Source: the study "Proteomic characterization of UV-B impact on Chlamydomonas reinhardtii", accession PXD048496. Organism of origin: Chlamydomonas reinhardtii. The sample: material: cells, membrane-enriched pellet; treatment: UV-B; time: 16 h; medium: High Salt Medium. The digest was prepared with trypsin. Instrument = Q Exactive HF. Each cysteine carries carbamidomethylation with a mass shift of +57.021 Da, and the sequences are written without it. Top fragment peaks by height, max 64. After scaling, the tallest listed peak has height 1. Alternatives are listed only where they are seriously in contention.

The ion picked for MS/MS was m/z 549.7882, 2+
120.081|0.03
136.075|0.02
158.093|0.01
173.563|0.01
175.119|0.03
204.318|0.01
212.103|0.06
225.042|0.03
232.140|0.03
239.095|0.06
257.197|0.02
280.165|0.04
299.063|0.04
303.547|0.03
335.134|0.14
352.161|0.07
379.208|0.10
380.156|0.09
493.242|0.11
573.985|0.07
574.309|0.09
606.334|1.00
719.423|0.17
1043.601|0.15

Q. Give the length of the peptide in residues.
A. Length: 11 residues.

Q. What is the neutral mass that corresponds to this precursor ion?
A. 1097.562 Da, the result of (m/z minus 1.00728) times 2.

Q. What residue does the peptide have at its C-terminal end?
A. Arginine, R.

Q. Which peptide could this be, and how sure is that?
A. [-17.0265]-QGPNLGGLFGR (99%)

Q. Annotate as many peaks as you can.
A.
- 175.119: y1
- 232.140: y2
- 379.208: y3
- 606.334: y6
- 719.423: y7
- 380.156: b4
- 493.242: b5
- 158.093: y1-NH3
- 352.161: a4
- 212.103: internal-PN
- 120.081: Imm-F

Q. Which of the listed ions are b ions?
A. b4 and b5.